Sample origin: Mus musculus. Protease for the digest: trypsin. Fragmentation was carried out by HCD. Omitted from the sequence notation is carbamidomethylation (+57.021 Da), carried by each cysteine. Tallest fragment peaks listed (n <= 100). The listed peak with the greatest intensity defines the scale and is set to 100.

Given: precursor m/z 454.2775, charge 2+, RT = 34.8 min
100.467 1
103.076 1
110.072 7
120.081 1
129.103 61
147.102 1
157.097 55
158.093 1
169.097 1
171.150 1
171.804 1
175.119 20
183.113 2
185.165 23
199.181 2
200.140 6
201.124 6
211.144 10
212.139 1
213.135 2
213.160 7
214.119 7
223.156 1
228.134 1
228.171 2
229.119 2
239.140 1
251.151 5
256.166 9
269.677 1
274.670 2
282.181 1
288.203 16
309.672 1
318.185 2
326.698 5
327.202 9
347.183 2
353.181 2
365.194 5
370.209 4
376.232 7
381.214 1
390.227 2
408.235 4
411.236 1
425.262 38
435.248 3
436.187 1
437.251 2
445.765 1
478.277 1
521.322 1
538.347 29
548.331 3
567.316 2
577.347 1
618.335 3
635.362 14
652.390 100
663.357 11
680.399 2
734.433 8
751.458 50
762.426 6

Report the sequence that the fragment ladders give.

Precursor record: m/z 454.2775 | charge 2+ | neutral mass 906.540 Da.

From a start of water plus a proton (19.018), the y ions read from the C-terminal end:
y1 175.119: +156.101 = R
y2 288.203: +113.084 = L/I
y3 425.262: +137.059 = H
y4 538.347: +113.085 = L/I
y5 652.390: +114.043 = N
y6 751.458: +99.068 = V
Taking the last y ion from MH+ leaves 156.09 = possibly R, or G + V

b ions in order from the N-terminus, measured from a proton (1.007):
b? 157.097: +156.090 = possibly R, or G + V
b? 256.166: +99.069 = V
b? 370.209: +114.043 = N

Result: [156.090]VNLHLR, incomplete where a mass is shown. L is written for L/I.

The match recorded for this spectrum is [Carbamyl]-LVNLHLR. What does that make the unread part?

Gap 156.090 -> [Carbamyl]-L (156.090)
Its calculated mass is 906.540 Da, and the precursor gives 906.540.

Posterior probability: 85%
Matched peaks: y1 +R = 175.119 | y2 +L = 288.203 | y3 +H = 425.262 | y4 +L = 538.347 | y4^2 = 269.677 | y5 +N = 652.390 | y5^2 = 326.698 | y6 +V = 751.458 | y6^2 = 376.232 | b1 +[Carbamyl]-L = 157.097 | b2 +V = 256.166 | b3 +N = 370.209 | y1-NH3 = 158.093 | y3-NH3 = 408.235 | y4-NH3 = 521.322 | y5-NH3 = 635.362 | y5-NH3^2 = 318.185 | y6-NH3 = 734.433 | b3-NH3 = 353.181 | a1 = 129.103 | a2 = 228.171 | precursor-NH3^2 = 445.765 | int(NL-CO) = 200.140 | int(VN) = 214.119 | int(LH-CO) = 223.156 | int(NL) = 228.134 | int(LH) = 251.151 | int(VNL) = 327.202 | int(NLH) = 365.194 | int(NLHL) = 478.277 | Imm-H = 110.072